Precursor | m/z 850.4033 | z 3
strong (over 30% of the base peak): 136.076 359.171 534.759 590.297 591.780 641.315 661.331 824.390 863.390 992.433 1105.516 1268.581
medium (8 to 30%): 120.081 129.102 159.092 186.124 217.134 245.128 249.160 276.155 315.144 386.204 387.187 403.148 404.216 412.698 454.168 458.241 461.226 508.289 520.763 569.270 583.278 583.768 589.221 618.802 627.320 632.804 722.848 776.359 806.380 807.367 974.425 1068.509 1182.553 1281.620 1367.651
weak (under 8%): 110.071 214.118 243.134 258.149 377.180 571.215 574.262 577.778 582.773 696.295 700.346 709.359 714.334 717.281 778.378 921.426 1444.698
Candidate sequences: {"KLEHSNDPFNVYIESDAWQEK": "very strong, 99%"}
Mods: none; Monoisotopic mass: 2548.1870 Da; Intensity explained: 86%; Cleavages seen: 15 of 20; Measured neutral mass: 2548.188 Da; Residues whose order the peaks leave open: K1-H4, S5-N6, E20-K21
Peak assignments:
ion	m/z
b10²⁺	591.780
y8	992.433
b7	824.390
b11²⁺	641.315
y9	1105.516
y7	863.390
y10	1268.581
internal-PFN	359.171
y5	661.331
imm(Y)	136.076
b9²⁺	534.759
y4	590.297
y3-NH3	387.187
b10	1182.553
b9	1068.509
y3	404.216
b8²⁺	461.226
y8-H2O	974.425
internal-PF-CO	217.134
b11	1281.620
y6	776.359
y3-H2O	386.204
b7²⁺	412.698
b11-NH3²⁺	632.804
internal-PFNV	458.241
b7-H2O	806.380
y1-H2O	129.102
imm(W)	159.092
b4	508.289
internal-HSND	454.168
b12²⁺	722.848
internal-NV-CO	186.124
b7-NH3	807.367
internal-PF	245.128
imm(F)	120.081
y2	276.155
internal-WQ	315.144
internal-ESDA	403.148
y11	1367.651
b6	709.359
internal-LE	243.134
b12-NH3²⁺	714.334
b10-H2O²⁺	582.773
b12	1444.698
internal-NVY	377.180
internal-NV	214.118
imm(H)	110.071

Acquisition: Conditions of this sample: run type: standard. Fragmentation mode: HCD. Material: synthetic peptides.